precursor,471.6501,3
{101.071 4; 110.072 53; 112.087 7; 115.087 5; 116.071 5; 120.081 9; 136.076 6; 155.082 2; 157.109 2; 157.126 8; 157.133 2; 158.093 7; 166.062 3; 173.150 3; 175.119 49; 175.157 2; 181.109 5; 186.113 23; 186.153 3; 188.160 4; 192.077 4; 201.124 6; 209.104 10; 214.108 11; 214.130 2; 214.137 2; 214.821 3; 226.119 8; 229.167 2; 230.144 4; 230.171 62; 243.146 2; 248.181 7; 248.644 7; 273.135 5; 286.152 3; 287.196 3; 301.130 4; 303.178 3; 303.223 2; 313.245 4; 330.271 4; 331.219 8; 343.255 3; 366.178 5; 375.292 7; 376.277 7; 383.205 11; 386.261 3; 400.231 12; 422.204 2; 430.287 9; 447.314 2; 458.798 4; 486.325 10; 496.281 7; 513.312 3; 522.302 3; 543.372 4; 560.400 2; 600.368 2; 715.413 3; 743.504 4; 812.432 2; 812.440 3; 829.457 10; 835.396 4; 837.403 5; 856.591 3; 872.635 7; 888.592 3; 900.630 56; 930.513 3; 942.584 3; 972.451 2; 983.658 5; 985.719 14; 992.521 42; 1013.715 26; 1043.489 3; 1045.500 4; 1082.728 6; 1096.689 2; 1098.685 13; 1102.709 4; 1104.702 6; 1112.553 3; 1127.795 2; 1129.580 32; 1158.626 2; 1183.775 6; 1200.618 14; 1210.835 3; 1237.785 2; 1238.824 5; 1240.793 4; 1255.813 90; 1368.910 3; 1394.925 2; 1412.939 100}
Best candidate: [TMT6plex]-TVLK[TMT6plex]IPQR
Chance of being right: 99%
Calculated mass: 1411.9281 Da
Precursor error: +0.3 ppm
Intensity explained: 42%
Cleavages seen: 7 of 7
Protein match: Mitochondrial inner membrane protein OXA1L (OXA1L, Q15070)
Position in protein: 340-347
Measured neutral mass: 1411.928 Da
Order not shown by the fragments: none
Interpreted peaks:
- y1+, 175.119
- y2+, 303.178
- y3+, 400.231
- y4+, 513.312
- y6+, 983.658
- y7+, 1082.728
- b1+, 331.219
- b2+, 430.287
- b3+, 543.372
- b4+, 900.630
- b5+, 1013.715
- b7+, 1238.824
- y1-H2O+, 157.109
- y1-NH3+, 158.093
- y2-NH3+, 286.152
- y3-NH3+, 383.205
- a1+, 303.223
- a4+, 872.635
- a5+, 985.719
- a7+, 1210.835
- precursor+, 1412.939
- Q immonium, 101.071
- R-NH3 immonium, 112.087
- cleaved tag, 230.171

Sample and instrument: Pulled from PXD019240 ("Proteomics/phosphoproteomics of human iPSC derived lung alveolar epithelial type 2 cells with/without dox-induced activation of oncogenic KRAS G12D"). Species sampled: Homo sapiens. Experimental condition: strain: iPSC line with NKX2-1 GFP and SFTPC tdTomato reporters; material: iPSC-derived alveolar epithelial type 2 cells; genotype: doxycycline-inducible KRAS G12D in AAVS1; extract: whole proteome; tmt mix: doxycycline vs vehicle. The digestion used trypsin. Measured on Q Exactive HF-X. Note that fragments of known charge are reported as if singly charged.